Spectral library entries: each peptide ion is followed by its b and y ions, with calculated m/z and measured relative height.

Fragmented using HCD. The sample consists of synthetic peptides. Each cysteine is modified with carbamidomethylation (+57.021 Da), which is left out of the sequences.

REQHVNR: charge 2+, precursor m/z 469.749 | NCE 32
782.390 (rel. 486) <y6+>
764.380 (rel. 546) <b6+>
653.348 (rel. 299) <y5+>
650.337 (rel. 254) <b5+>
551.268 (rel. 337) <b4+>
525.289 (rel. 158) <y4+>
414.210 (rel. 87) <b3+>
391.699 (rel. 40) <y6++>
388.230 (rel. 106) <y3+>
382.694 (rel. 303) <b6++>
325.672 (rel. 76) <b5++>
289.162 (rel. 86) <y2+>
286.151 (rel. 100) <b2+>
276.138 (rel. 174) <b4++>
175.119 (rel. 1000) <y1+>

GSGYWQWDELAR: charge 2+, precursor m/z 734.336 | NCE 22
1323.612 (rel. 25) <y10+>
1293.553 (rel. 47) <b11+>
1266.590 (rel. 28) <y9+>
1222.516 (rel. 50) <b10+>
1109.432 (rel. 34) <b9+>
1103.527 (rel. 782) <y8+>
980.390 (rel. 54) <b8+>
917.448 (rel. 853) <y7+>
865.363 (rel. 129) <b7+>
789.389 (rel. 1000) <y6+>
705.826 (rel. 56) <y11++>
679.283 (rel. 235) <b6+>
633.799 (rel. 140) <y9++>
603.310 (rel. 431) <y5+>
552.267 (rel. 331) <y8++>
551.225 (rel. 462) <b5+>
488.283 (rel. 148) <y4+>
459.227 (rel. 14) <y7++>
365.146 (rel. 340) <b4+>
359.240 (rel. 114) <y3+>
246.156 (rel. 202) <y2+>
202.082 (rel. 27) <b3+>
175.119 (rel. 176) <y1+>
145.061 (rel. 22) <b2+>

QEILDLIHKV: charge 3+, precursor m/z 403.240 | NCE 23
837.519 (rel. 143) <y7+>
724.435 (rel. 370) <y6+>
712.388 (rel. 43) <b6+>
609.408 (rel. 198) <y5+>
599.304 (rel. 101) <b5+>
545.816 (rel. 235) <b9++>
540.327 (rel. 60) <y9++>
496.324 (rel. 344) <y4+>
484.277 (rel. 21) <b4+>
475.805 (rel. 638) <y8++>
419.263 (rel. 1000) <y7++>
383.240 (rel. 692) <y3+>
371.193 (rel. 54) <b3+>
362.721 (rel. 456) <y6++>
305.208 (rel. 297) <y5++>
258.108 (rel. 61) <b2+>
248.666 (rel. 100) <y4++>
246.181 (rel. 178) <y2+>
192.124 (rel. 55) <y3++>
118.086 (rel. 53) <y1+>

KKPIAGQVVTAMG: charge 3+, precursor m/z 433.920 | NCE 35
1093.673 (rel. 24) <b11+>
921.588 (rel. 60) <b9+>
822.520 (rel. 265) <b8+>
723.451 (rel. 313) <b7+>
586.329 (rel. 19) <y12++>
547.340 (rel. 174) <b11++>
538.371 (rel. 175) <b5+>
511.821 (rel. 234) <b10++>
467.334 (rel. 97) <b4+>
461.298 (rel. 225) <b9++>
411.763 (rel. 792) <b8++>
362.229 (rel. 309) <b7++>
298.200 (rel. 23) <b6++>
278.117 (rel. 39) <y3+>
257.197 (rel. 263) <b2+>
207.080 (rel. 747) <y2+>
129.102 (rel. 1000) <b2++>

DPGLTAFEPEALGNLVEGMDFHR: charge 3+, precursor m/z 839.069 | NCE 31
1274.595 (rel. 496) <y11+>
1128.521 (rel. 370) <b11+>
1103.530 (rel. 276) <y9+>
1067.007 (rel. 425) <y19++>
1016.483 (rel. 302) <y18++>
990.446 (rel. 885) <y8+>
891.378 (rel. 1000) <y7+>
842.909 (rel. 732) <y15++>
831.388 (rel. 536) <b8+>
762.335 (rel. 781) <y6+>
555.277 (rel. 241) <b6+>
484.240 (rel. 251) <b5+>
459.246 (rel. 212) <y3+>
383.193 (rel. 371) <b4+>
270.108 (rel. 807) <b3+>
213.087 (rel. 377) <b2+>
175.119 (rel. 327) <y1+>

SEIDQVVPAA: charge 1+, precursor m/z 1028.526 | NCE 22
939.478 (rel. 71) <b9+>
868.441 (rel. 21) <b8+>
771.388 (rel. 1000) <b7+>
672.320 (rel. 355) <b6+>
573.251 (rel. 49) <b5+>
357.213 (rel. 74) <y4+>
330.166 (rel. 13) <b3+>
258.145 (rel. 36) <y3+>

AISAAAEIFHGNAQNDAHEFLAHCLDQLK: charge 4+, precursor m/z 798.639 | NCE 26
1159.540 (rel. 45) <y20++>
1091.011 (rel. 58) <y19++>
1011.526 (rel. 39) <b10+>
1003.142 (rel. 1000) <y27+++>
984.493 (rel. 35) <y8+>
974.451 (rel. 309) <b19++>
974.131 (rel. 184) <y26+++>
950.452 (rel. 265) <y25+++>
935.433 (rel. 25) <b26+++>
926.773 (rel. 197) <y24+++>
913.456 (rel. 77) <y7+>
860.080 (rel. 47) <y22+++>
841.400 (rel. 37) <b17++>
822.385 (rel. 25) <y21+++>
791.396 (rel. 78) <y13++>
776.397 (rel. 67) <y6+>
773.363 (rel. 54) <y20+++>
755.877 (rel. 32) <y12++>
748.368 (rel. 25) <b15++>
691.347 (rel. 26) <b14++>
687.348 (rel. 20) <y11++>
534.777 (rel. 13) <b11++>
503.282 (rel. 15) <y4+>
414.235 (rel. 34) <b5+>
388.255 (rel. 47) <y3+>
343.198 (rel. 51) <b4+>
272.160 (rel. 99) <b3+>
260.197 (rel. 27) <y2+>
185.128 (rel. 348) <b2+>
147.113 (rel. 52) <y1+>

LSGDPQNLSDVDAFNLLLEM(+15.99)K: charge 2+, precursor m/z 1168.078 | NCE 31
1623.830 (rel. 441) <y14+>
1510.746 (rel. 1000) <y13+>
1209.618 (rel. 488) <y10+>
981.996 (rel. 866) <y17++>
825.410 (rel. 486) <b8+>
762.443 (rel. 247) <y6+>
712.326 (rel. 409) <b7+>
649.359 (rel. 220) <y5+>
598.283 (rel. 269) <b6+>
536.275 (rel. 865) <y4+>
423.191 (rel. 279) <y3+>
373.172 (rel. 290) <b4+>
294.148 (rel. 333) <y2+>

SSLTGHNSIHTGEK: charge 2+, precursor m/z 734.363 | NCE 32
1180.571 (rel. 768) <y11+>
1079.523 (rel. 982) <y10+>
1034.501 (rel. 471) <b10+>
1022.501 (rel. 592) <y9+>
897.442 (rel. 346) <b9+>
885.442 (rel. 973) <y8+>
784.358 (rel. 270) <b8+>
771.400 (rel. 523) <y7+>
697.326 (rel. 263) <b7+>
690.847 (rel. 378) <y13++>
684.367 (rel. 112) <y6+>
661.310 (rel. 517) <b13++>
647.331 (rel. 637) <y12++>
590.789 (rel. 924) <y11++>
583.283 (rel. 358) <b6+>
571.283 (rel. 732) <y5+>
568.278 (rel. 91) <b11++>
540.265 (rel. 608) <y10++>
517.754 (rel. 90) <b10++>
511.754 (rel. 606) <y9++>
434.225 (rel. 1000) <y4+>
389.203 (rel. 220) <b4+>
333.177 (rel. 526) <y3+>
276.155 (rel. 112) <y2+>
175.071 (rel. 229) <b2+>
147.113 (rel. 284) <y1+>